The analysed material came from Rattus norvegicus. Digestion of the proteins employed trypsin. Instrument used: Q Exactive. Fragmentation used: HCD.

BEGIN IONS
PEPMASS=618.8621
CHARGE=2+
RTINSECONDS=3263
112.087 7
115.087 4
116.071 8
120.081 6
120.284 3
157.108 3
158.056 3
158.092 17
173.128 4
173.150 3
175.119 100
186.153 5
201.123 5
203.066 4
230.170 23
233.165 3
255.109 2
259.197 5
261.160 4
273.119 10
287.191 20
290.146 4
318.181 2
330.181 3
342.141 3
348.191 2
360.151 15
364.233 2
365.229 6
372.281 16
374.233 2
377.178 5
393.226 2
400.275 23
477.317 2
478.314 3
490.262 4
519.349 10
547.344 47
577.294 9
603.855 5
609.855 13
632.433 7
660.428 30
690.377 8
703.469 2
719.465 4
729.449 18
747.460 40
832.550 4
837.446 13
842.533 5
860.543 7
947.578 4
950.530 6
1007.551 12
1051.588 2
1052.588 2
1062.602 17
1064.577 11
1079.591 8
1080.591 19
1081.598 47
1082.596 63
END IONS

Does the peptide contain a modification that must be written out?
Yes. Mods: a TMT 6/10/11-plex tag on the N-terminus.

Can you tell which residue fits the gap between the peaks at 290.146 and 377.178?
A difference of 87.032 is observed; it matches serine (S), residue mass 87.032.

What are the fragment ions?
[(175.119, "y(1)"), (290.146, "y(2)"), (377.178, "y(3)"), (490.262, "y(4)"), (577.294, "y(5)"), (690.377, "y(6)"), (837.446, "y(7)"), (950.530, "y(8)"), (287.191, "b(1)"), (400.275, "b(2)"), (547.344, "b(3)"), (660.428, "b(4)"), (747.460, "b(5)"), (860.543, "b(6)"), (947.578, "b(7)"), (1062.602, "b(8)"), (157.108, "y(1)-H2O"), (158.092, "y(1)-NH3"), (273.119, "y(2)-NH3"), (360.151, "y(3)-NH3"), (729.449, "b(5)-H2O"), (842.533, "b(6)-H2O"), (259.197, "a(1)"), (372.281, "a(2)"), (519.349, "a(3)"), (632.433, "a(4)"), (719.465, "a(5)"), (832.550, "a(6)"), (609.855, "prec-H2O++"), (173.128, "internal IS-CO"), (201.123, "internal IS"), (203.066, "internal SD"), (233.165, "internal LF-CO"), (261.160, "internal LF"), (330.181, "internal FIS-H2O"), (348.191, "internal FIS"), (112.087, "imm. R-NH3"), (120.081, "imm. F"), (230.170, "whole tag")]

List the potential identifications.
  [+229.1629]-GLFISISDR | 99%

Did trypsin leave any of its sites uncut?
Zero.

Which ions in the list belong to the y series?
y1, y2, y3, y4, y5, y6, y7 and y8.

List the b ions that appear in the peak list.
b1, b2, b3, b4, b5, b6, b7 and b8.